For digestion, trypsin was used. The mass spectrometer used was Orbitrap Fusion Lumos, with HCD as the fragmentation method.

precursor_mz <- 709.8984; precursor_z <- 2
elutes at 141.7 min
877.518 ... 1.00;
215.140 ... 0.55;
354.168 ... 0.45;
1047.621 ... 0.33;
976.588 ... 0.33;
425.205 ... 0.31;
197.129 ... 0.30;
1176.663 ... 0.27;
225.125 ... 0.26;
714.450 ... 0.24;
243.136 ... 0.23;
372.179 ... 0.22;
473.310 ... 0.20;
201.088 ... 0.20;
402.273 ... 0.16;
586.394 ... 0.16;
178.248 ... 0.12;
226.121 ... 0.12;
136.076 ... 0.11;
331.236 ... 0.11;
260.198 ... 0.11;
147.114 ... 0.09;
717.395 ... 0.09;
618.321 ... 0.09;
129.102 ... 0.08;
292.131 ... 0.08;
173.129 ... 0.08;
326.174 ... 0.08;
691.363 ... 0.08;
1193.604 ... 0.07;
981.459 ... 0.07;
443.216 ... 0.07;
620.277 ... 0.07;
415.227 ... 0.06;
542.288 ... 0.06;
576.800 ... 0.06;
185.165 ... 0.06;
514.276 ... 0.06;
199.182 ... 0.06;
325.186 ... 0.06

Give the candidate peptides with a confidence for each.
ELEAVYQLAAAIK
Certainty: confident

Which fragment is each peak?
- y1-H2O, 129.102
- immonium Y, 136.076
- y1, 147.114
- internal-EA, 201.088
- a2, 215.140
- b2-H2O, 225.125
- b2, 243.136
- y2, 260.198
- internal-YQ, 292.131
- y3, 331.236
- b3-H2O, 354.168
- b3, 372.179
- y4, 402.273
- b4-H2O, 425.205
- b4, 443.216
- y5, 473.310
- b5, 542.288
- y6, 586.394
- y7, 714.450
- y8, 877.518
- y9, 976.588
- y10, 1047.621
- y11, 1176.663